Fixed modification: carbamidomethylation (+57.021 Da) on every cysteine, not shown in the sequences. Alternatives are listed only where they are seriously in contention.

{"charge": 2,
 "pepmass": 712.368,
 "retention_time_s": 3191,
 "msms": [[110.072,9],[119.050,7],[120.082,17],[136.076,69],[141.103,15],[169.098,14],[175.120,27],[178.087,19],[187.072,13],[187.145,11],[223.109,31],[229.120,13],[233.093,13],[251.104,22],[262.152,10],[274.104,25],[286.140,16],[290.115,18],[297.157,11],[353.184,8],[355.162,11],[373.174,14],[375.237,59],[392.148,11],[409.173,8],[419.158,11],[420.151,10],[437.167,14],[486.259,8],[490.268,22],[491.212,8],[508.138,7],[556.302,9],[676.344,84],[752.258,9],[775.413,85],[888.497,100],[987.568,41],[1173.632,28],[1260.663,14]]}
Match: YSGEVLVWDLSR (very high)
Modified residues: none
Chemical formula: C65H98N16O20
Bond coverage: 10 of 11
Organism: Homo sapiens
Precursor neutral mass: 1422.721 Da
Residues whose order the peaks leave open: G3-E4
Marked peaks: [(136.08, "immonium Y"), (175.12, "y1"), (187.07, "int GE"), (223.11, "a2"), (229.12, "int EV"), (233.09, "b2-H2O"), (251.10, "b2"), (262.15, "y2"), (274.10, "int SGE"), (286.14, "int GEV"), (290.12, "b3-H2O"), (373.17, "int SGEV"), (375.24, "y3"), (409.17, "a4"), (419.16, "b4-H2O"), (437.17, "b4"), (490.27, "y4"), (676.34, "y5"), (775.41, "y6"), (888.50, "y7"), (987.57, "y8"), (1173.63, "y10"), (1260.66, "y11")]

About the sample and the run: The sample is from Homo sapiens. Fragmented by HCD.